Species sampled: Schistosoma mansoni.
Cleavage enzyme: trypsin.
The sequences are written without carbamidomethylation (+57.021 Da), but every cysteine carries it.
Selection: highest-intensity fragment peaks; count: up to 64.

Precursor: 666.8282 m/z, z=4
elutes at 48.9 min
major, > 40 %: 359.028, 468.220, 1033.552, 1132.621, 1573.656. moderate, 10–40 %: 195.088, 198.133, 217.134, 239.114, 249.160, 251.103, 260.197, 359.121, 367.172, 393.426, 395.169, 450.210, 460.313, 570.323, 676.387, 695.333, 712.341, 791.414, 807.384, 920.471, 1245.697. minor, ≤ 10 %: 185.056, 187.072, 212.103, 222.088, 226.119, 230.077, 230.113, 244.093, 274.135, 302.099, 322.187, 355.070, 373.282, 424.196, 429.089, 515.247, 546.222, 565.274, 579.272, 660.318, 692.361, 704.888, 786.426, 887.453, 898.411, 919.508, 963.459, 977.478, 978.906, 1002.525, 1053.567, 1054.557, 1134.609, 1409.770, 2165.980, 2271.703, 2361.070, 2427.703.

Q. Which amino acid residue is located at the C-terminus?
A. Lysine (K).

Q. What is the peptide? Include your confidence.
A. THQTPFGEDNEYIVNKDTDSILK (prob. 0.99)

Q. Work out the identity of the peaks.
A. 260.197: y2; 373.282: y3; 460.313: y4; 676.387: y6; 791.414: y7; 919.508: y8; 1033.552: y9; 1132.621: y10; 1245.697: y11; 704.888: y12 2+; 239.114: b2; 367.172: b3; 468.220: b4; 565.274: b5; 712.341: b6; 898.411: b8; 450.210: b4-H2O; 274.135: b5-H2O 2+; 187.072: int(GE); 212.103: int(QT-H2O); 230.077: int(DN); 230.113: int(QT); 244.093: int(NE); 302.099: int(GED); 359.121: int(EDN); 546.222: int(PFGED)

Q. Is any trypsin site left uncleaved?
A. The enzyme failed to cut after K16, giving a count of 1.

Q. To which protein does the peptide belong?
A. Gamma-glutamyltransferase-like protein 3 (T03 family) (A0A3Q0KIW6), residues 22 to 44.

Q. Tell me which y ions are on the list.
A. y2, y3, y4, y6, y7, y8, y9, y10, y11 and y12.